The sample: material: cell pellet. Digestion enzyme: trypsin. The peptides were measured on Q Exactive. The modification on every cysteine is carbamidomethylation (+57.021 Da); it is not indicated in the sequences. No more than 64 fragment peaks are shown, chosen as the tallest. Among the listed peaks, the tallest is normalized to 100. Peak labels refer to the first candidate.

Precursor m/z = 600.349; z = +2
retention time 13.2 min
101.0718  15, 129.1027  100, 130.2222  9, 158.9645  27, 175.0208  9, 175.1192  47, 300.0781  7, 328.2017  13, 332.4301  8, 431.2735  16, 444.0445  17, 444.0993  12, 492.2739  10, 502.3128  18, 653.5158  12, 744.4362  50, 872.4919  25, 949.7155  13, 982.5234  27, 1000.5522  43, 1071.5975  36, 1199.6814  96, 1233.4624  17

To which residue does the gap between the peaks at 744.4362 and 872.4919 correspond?
The observed gap, 128.0557, agrees with the residue mass of glutamine (Q), 128.0586.

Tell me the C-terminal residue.
The residue is arginine (R).

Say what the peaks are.
175.1192 y1 +R, 431.2735 y3 +QK, 502.3128 y4 +A, 744.4362 y6 +EL, 872.4919 y7 +Q, 1000.5522 y8 +Q, 1071.5975 y9 +A, 328.2017 b3 +KAQ, 982.5234 y8-H2O, 492.2739 y8-NH3²⁺, 1199.6814 prec, 101.0718 imm. Q

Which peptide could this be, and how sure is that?
KAQQELAQKR (very strong)

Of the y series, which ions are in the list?
y1, y3, y4, y6, y7, y8 and y9.

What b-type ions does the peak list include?
b3.